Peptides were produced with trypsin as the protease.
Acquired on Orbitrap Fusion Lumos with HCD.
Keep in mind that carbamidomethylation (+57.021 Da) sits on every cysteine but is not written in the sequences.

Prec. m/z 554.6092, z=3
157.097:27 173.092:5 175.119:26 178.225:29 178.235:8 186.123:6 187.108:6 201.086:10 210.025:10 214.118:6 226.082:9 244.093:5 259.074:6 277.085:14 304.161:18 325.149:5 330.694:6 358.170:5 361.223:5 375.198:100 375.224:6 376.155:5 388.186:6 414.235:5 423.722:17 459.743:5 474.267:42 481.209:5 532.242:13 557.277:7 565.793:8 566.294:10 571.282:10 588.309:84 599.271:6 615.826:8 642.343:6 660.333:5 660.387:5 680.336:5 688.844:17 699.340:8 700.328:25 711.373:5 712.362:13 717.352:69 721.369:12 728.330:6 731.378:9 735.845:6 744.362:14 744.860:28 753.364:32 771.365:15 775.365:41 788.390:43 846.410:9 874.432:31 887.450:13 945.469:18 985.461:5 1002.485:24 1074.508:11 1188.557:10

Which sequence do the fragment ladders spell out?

Precursor at m/z 554.6092 and 3+, hence neutral mass 1660.806 Da.

Take water plus a proton (19.018) as the start and read the y series from the C-terminus:
y1 175.119: +156.101 = R
y2 304.161: +129.042 = E
y3 375.198: +71.037 = A
y4 474.267: +99.069 = V
y5 588.309: +114.042 = N
y6 717.352: +129.043 = E
y7 788.390: +71.038 = A
y8 887.450: +99.060 = V
y9 1002.485: +115.035 = D
Intact peptide (MH+) less the final y ion: 659.33 = unidentified residues

The b series goes from the N-terminus, and its starting value is a proton (1.007):
b? 157.097: +156.090 = a gap that may be R, or G + V (this step gives no order)
b? 532.242: +375.145 = unidentified residues
b? 660.333: +128.091 = K
b? 775.365: +115.032 = D
b? 874.432: +99.067 = V
b? 945.469: +71.037 = A
b? 1074.508: +129.039 = E
b? 1188.557: +114.049 = N

Result: <gap 156.090><gap 375.145>KDVAENVAER, incomplete where a mass is shown.

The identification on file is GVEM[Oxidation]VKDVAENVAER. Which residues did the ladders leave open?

The gap of 156.090 is GV, calculated 156.090.
The gap of 375.145 is EM[Oxidation]V, calculated 375.146.
Its calculated mass is 1660.809 Da, and the precursor gives 1660.806.

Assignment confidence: high, 99%
Peak assignments: [(375.20, "y3"), (588.31, "y5"), (717.35, "y6"), (788.39, "y7"), (474.27, "y4"), (775.37, "b7"), (753.36, "y13 2+"), (874.43, "b8"), (157.10, "b2"), (175.12, "y1"), (700.33, "y6-NH3"), (1002.49, "y9"), (304.16, "y2"), (945.47, "b9"), (688.84, "y12 2+"), (771.37, "y7-NH3"), (744.36, "b14 2+"), (277.09, "internal EM[Oxidation]"), (532.24, "b5"), (887.45, "y8"), (721.37, "y13-CH4SO 2+"), (1074.51, "b10"), (201.09, "internal AE"), (1188.56, "b11"), (566.29, "y10 2+ iso1"), (571.28, "y5-NH3"), (226.08, "internal EN-H2O"), (565.79, "y10 2+"), (699.34, "y6-H2O"), (557.28, "y10-NH3 2+"), (214.12, "internal NV"), (735.85, "b14-NH3 2+"), (388.19, "b7 2+"), (259.07, "internal EM[Oxidation]-H2O"), (186.12, "internal NV-CO"), (244.09, "internal EN"), (376.16, "internal VEM[Oxidation]"), (358.17, "y3-NH3"), (680.34, "y12-NH3 2+"), (414.24, "internal KDVA"), (985.46, "y9-NH3"), (660.33, "b6"), (173.09, "internal AE-CO")]